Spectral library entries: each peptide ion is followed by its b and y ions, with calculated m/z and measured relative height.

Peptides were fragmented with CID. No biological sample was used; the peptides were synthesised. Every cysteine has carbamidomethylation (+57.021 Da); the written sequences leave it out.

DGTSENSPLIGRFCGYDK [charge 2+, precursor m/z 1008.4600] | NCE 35
950.95	100 "y17^2+"
1325.67	24 "y11"
763.87	11 "y13^2+"
871.91	8 "y15^2+"
1115.53	8 "y9"
1412.70	8 "y12"
1754.78	7 "b16"
1869.81	7 "b17"
789.32	6 "y6"
922.44	6 "y16^2+"
945.42	6 "y7"
1227.60	6 "b12"
1374.66	5 "b13"
1534.70	5 "b14"
482.22	4 "y4"
828.40	4 "y14^2+"
901.39	4 "b9"
935.41	4 "b17^2+"
1002.45	4 "y8"
1526.74	4 "y13"
642.26	3 "y5"
663.34	3 "y11^2+"
877.89	3 "b16^2+"
1228.61	3 "y10"
691.25	2 "b7"
706.85	2 "y12^2+"
1591.72	2 "b15"
767.85	1 "b14^2+"
1014.47	1 "b10"

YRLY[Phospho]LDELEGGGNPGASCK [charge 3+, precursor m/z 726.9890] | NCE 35
780.84	100 "b13^2+"
619.29	77 "y6"
904.40	66 "y10"
695.31	55 "b11^2+"
638.29	48 "y13^2+"
893.40	44 "b16^2+"
573.76	39 "y12^2+"
666.80	34 "b10^2+"
1033.44	32 "y11"
452.70	24 "y10^2+"
790.35	23 "y8"
394.18	21 "y3"
847.37	20 "y9"
517.22	18 "y11^2+"
936.91	18 "b17^2+"
1146.52	14 "y12"
1275.56	14 "y13"
310.15	11 "y6^2+"
1016.93	9 "b18^2+"
789.37	8 "b5"
829.37	8 "b14^2+"
465.21	7 "y4"
1008.45	7 "y18^2+"
307.14	6 "y2"
676.29	6 "b4"
522.23	5 "y5"
857.88	5 "b15^2+"
1560.67	5 "b13"
395.19	4 "b5^2+"
367.17	3 "y7^2+"
733.33	3 "y7"
424.19	2 "y9^2+"
873.86	2 "y16^2+"
930.40	2 "y17^2+"
1332.59	2 "b10"
261.62	1 "y5^2+"
395.68	1 "y8^2+"
752.34	1 "y15^2+"
1389.61	1 "b11"

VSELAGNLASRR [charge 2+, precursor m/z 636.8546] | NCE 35
479.28	100 "y9^2+"
1098.59	34 "b11"
587.32	17 "y11^2+"
500.27	16 "b5"
784.42	13 "b8"
543.80	12 "y10^2+"
387.22	11 "y7^2+"
422.74	10 "y8^2+"
773.44	10 "y7"
316.15	9 "b3"
429.23	9 "b4"
844.47	8 "y8"
489.29	6 "y4"
602.37	6 "y5"
358.71	5 "y6^2+"
418.25	5 "y3"
557.29	4 "b6"
671.34	4 "b7"
331.22	3 "y2"
716.42	3 "y6"
855.46	2 "b9"
957.56	2 "y9"
187.11	1 "b2"
549.80	1 "b11^2+"
942.49	1 "b10"

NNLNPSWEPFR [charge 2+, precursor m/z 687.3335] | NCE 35
918.45	100 "y7"
1032.49	40 "y8"
456.22	29 "b4"
548.28	23 "y4"
342.18	22 "b3"
419.24	21 "y3"
229.09	10 "b2"
1145.57	10 "y9"
826.38	8 "b7"
955.43	8 "b8"
734.36	5 "y5"
821.39	4 "y6"
411.20	2 "y6^2+"
459.73	2 "y7^2+"
573.29	2 "y9^2+"
630.31	2 "y10^2+"
516.75	1 "y8^2+"
640.30	1 "b6"
1199.55	1 "b10"

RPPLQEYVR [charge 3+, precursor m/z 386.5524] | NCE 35
296.68	100 "b5^2+"
566.29	83 "y4"
361.20	54 "b6^2+"
464.30	39 "b4"
347.68	34 "y5^2+"
437.25	33 "y3"
254.16	30 "b2"
452.75	21 "y7^2+"
219.13	20 "y3^2+"
442.73	17 "b7^2+"
176.11	15 "b3^2+"
274.19	14 "y2"
232.65	13 "b4^2+"
694.35	13 "y5"
175.12	7 "y1"
592.36	7 "b5"
283.65	6 "y4^2+"
492.27	4 "b8^2+"
351.21	2 "b3"
721.40	2 "b6"

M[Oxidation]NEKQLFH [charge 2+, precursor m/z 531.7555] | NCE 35
907.43	100 "b7"
156.08	40 "y1"
303.15	30 "y2"
672.38	30 "y5"
760.37	30 "b6"
391.13	27 "b3"
416.23	18 "y3"
262.09	15 "b2"
647.28	12 "b5"
801.43	12 "y6"
544.29	10 "y4"
458.24	8 "y7^2+"
519.22	8 "b4"
401.22	5 "y6^2+"
454.22	2 "b7^2+"

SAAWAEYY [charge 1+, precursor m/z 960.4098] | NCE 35
779.34	100 "b7"
616.27	35 "b6"
487.23	12 "b5"
731.30	11 "y5"
802.34	7 "y6"
545.22	5 "y4"
416.19	4 "b4"
345.14	3 "y2"
474.19	1 "y3"